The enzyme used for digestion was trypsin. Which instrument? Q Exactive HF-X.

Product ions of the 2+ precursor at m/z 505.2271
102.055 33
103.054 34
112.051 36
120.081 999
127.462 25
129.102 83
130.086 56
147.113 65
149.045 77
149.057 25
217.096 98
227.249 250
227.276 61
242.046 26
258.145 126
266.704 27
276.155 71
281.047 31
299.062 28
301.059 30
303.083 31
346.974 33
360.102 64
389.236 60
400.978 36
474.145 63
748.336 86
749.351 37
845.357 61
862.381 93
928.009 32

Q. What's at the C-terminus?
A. Lysine, K.

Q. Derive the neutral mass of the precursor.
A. (m/z − 1.00728) × 2 = 1008.440 Da.

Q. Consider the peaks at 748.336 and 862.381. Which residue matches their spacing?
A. Gap of 114.045 observed, consistent with residue mass 114.043 for asparagine (N).

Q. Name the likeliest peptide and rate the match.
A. {"FNDEDIEK": "99%"}

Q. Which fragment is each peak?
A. 102.06 imm E, 120.08 imm F, 129.10 y_1-18, 130.09 y_1-17, 147.11 y_1, 258.15 y_2-18, 276.16 y_2, 360.10 DED internal, 389.24 y_3, 474.15 NDED internal, 748.34 y_6, 845.36 y_7-17, 862.38 y_7

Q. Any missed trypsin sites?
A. No site was missed.

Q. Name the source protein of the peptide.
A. Ubiquitin carboxyl-terminal hydrolase 48 (USP48, Q86UV5), residues 369 to 376.

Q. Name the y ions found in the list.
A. y1, y2, y3, y6 and y7.